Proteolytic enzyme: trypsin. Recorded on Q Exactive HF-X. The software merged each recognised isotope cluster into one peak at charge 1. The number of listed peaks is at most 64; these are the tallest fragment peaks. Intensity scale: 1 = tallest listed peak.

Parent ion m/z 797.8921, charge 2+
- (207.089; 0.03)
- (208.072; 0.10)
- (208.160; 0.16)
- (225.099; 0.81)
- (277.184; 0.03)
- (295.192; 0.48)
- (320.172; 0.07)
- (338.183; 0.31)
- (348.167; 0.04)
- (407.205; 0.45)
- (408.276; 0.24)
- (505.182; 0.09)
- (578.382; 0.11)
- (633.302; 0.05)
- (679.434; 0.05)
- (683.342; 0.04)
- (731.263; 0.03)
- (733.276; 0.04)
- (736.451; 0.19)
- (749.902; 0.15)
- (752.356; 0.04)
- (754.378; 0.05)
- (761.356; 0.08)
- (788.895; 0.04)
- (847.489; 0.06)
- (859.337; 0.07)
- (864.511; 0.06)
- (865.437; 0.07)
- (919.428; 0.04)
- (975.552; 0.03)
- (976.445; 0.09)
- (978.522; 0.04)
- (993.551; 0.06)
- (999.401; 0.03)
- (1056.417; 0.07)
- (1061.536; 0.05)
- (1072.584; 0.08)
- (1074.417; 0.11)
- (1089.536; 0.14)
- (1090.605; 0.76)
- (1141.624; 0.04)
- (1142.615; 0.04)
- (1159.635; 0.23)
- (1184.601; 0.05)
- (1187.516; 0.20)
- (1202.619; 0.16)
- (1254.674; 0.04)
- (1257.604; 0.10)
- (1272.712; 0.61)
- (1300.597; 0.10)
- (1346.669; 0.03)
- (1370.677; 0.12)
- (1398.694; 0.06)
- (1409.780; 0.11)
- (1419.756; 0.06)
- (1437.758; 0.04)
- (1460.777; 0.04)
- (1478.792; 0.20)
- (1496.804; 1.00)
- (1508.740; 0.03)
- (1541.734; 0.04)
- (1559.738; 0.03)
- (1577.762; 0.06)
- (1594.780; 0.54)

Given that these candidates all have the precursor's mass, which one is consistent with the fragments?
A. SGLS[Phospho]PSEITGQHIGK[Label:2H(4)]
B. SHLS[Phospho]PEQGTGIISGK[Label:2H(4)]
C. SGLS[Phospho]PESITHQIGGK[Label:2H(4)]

SHLS[Phospho]PEQGTGIISGK[Label:2H(4)], labeled B.

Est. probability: 99%
Fragment ions: 207.089 [b2-H2O], 208.160 [y2], 225.099 [b2], 277.184 [y3-H2O], 295.192 [y3], 320.172 [b3-H2O], 338.183 [b3], 407.205 [b4-H3PO4], 408.276 [y4], 505.182 [b4], 578.382 [y6], 633.302 [b6-H3PO4], 679.434 [y7], 736.451 [y8], 754.378 [y14^2], 761.356 [b7-H3PO4], 788.895 [precursor-H2O^2], 847.489 [y9-NH3], 859.337 [b7], 864.511 [y9], 919.428 [b9-H3PO4], 976.445 [b10-H3PO4], 993.551 [y10], 999.401 [b9-H2O], 1056.417 [b10-H2O], 1089.536 [b11-H3PO4], 1090.605 [y11], 1159.635 [y12-H3PO4], 1187.516 [b11], 1202.619 [b12-H3PO4], 1257.604 [y12], 1272.712 [y13-H3PO4], 1300.597 [b12], 1346.669 [b14-H3PO4], 1370.677 [y13], 1409.780 [y14-H3PO4], 1594.780 [precursor]